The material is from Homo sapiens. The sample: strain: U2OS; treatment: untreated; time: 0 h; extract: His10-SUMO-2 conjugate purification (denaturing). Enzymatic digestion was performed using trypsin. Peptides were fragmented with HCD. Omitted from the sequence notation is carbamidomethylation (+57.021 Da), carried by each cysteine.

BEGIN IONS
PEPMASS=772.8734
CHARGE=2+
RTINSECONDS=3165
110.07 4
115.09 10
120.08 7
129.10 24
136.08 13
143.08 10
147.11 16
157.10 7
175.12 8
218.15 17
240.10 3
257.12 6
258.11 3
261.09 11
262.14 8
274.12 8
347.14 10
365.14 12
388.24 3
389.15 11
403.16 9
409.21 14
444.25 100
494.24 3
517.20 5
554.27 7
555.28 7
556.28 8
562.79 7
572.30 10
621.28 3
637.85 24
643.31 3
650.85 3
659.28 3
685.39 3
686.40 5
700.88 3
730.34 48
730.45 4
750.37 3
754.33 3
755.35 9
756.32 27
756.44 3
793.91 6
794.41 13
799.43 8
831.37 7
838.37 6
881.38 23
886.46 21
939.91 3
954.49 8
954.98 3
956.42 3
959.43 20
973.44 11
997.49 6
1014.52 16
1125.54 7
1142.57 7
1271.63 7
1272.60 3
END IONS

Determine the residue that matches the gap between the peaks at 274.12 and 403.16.
The residue matching the gap of 129.04 is glutamate (E), residue mass 129.04.

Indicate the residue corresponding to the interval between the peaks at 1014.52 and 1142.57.
Taking the difference yields 128.05, in agreement with glutamine (Q), residue mass 128.06.

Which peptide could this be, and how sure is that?
[Carbamyl]-VMEQQSNLQPEAK (0.99)

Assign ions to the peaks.
115.09 (a1) | 129.10 (y1-H2O) | 143.08 (b1) | 147.11 (y1) | 218.15 (y2) | 240.10 (internal EQ-H2O) | 257.12 (internal QQ) | 258.11 (internal EQ) | 261.09 (internal ME) | 274.12 (b2) | 389.15 (internal MEQ) | 403.16 (b3) | 444.25 (y4) | 517.20 (internal MEQQ) | 555.28 (y5-NH3) | 562.79 (y10-H2O^2) | 572.30 (y5) | 659.28 (b5) | 685.39 (y6) | 799.43 (y7) | 886.46 (y8) | 956.42 (b8-NH3) | 973.44 (b8) | 997.49 (y9-NH3) | 1014.52 (y9) | 1125.54 (y10-NH3) | 1142.57 (y10) | 1271.63 (y11)

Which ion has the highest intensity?
Ion y4 is the peak at m/z 444.25: the last 4 residues (PEAK), charge 1+.

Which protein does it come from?
MAX gene-associated protein (MGA, Q8IWI9), residues 2147 to 2159.

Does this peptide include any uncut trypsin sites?
No missed sites.

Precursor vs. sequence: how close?
Referenced to the computed m/z of 772.8723, the error is +1.4 ppm.